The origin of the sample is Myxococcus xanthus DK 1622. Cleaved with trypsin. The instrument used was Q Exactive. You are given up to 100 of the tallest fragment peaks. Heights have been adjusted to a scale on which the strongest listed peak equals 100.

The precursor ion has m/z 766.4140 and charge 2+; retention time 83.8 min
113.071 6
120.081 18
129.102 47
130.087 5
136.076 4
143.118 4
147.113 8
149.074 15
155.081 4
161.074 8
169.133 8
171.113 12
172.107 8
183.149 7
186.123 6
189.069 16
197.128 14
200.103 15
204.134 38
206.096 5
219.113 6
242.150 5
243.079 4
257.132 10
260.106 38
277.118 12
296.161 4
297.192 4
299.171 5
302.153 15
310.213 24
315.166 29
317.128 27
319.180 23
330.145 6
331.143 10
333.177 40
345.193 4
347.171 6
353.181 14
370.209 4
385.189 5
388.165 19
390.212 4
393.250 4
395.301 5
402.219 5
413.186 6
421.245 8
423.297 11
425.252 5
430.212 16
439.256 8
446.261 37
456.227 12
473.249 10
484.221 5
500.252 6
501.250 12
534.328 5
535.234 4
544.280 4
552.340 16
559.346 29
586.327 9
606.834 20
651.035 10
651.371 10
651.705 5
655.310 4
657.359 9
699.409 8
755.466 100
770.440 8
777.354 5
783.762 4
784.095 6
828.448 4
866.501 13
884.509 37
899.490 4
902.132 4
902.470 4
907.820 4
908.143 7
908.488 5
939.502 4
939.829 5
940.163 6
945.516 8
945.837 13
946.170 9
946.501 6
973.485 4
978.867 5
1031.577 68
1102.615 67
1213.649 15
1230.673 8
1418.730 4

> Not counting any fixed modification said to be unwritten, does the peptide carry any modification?
No modifications to list.

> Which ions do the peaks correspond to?
755.466 [y7]; 1031.577 [y9]; 1102.615 [y10]; 129.102 [y1-18]; 333.177 [y3]; 204.134 [y2]; 260.106 [int(MQ)]; 446.261 [y4]; 884.509 [y8]; 559.346 [y5]; 315.166 [y3-18]; 317.128 [int(GMQ)]; 310.213 [int(PVL)]; 606.834 [y11-18(2+)]; 388.165 [int(GMQA)]; 120.081 [immonium F]; 430.212 [b4]; 552.340 [int(PVLIE)]; 189.069 [int(GM)]; 302.153 [b3]; 1213.649 [y11-17]; 200.103 [int(QA)]; 197.128 [int(PV)]; 866.501 [y8-18]; 171.113 [b2]; 277.118 [int(FE)]; 501.250 [b5]; 423.297 [int(PVLI)]; 331.143 [int(MQA)]; 161.074 [int(GM-28)]; 169.133 [int(PV-28)]; 172.107 [int(QA-28)]; 1230.673 [y11]; 439.256 [int(EPVL)]; 147.113 [y1]; 186.123 [y2-18]; 219.113 [int(AF)]; 347.171 [int(QAF)]; 413.186 [b4-17]; 130.087 [y1-17]; 777.354 [b7]; 402.219 [a4]; 484.221 [b5-17]; 1418.730 [y13]; 143.118 [a2]; 973.485 [b9]

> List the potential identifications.
LGMQAFEPVLIEGK [firm]

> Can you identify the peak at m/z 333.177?
m/z 333.177 is labelled y3, which refers to the last 3 residues (EGK), charge 1+.

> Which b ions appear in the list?
b2, b3, b4, b5, b7 and b9.